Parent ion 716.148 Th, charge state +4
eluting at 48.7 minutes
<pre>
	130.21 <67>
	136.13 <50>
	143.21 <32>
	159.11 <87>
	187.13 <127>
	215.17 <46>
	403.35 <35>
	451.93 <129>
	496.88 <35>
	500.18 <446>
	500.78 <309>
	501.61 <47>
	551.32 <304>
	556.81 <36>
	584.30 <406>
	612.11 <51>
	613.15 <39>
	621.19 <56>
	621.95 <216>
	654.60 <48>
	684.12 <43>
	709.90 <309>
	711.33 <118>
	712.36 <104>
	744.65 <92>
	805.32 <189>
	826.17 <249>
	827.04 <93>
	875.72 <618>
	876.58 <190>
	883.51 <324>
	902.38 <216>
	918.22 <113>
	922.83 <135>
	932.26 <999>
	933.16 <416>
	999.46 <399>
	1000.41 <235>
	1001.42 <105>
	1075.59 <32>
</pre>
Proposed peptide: TISKPRGPVRAPQVYVLPPPAEEMTK
Reliability: highly likely
Chemical formula: C129H213N35O36S; Calculated mass: 2860.5633 Da; Bonds covered: 7 of 25; Observed mass: 2860.563 Da
Peaks accounted for:
y7 805.32
y7++ 403.35
y8 +P 902.38
y8++ 451.93
y9 +P 999.46
y9++ 500.18
y10++ +L 556.81
y24+++ 883.51
b2 +TI 215.17
b14++ 744.65
b14+++ 496.88
b15++ +Y 826.17
b15+++ 551.32
b16++ +V 875.72
b16+++ 584.30
b17++ +L 932.26
b10-NH3 1075.59
a2 187.13
b17+++ or b12-H2O++ 621.95
imm. Y 136.13
y9 isotope 1000.41

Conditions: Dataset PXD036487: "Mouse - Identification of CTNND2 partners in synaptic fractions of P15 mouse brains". The origin of the sample is Mus musculus. Conditions of this sample: strain: Swiss; material: brain synaptic membrane fraction; time: postnatal day 15. Proteins were cut into peptides with trypsin. Peptides were fragmented with HCD and the spectra were recorded on Orbitrap Fusion. Fragments were measured at unit resolution, so match them within 0.5 m/z.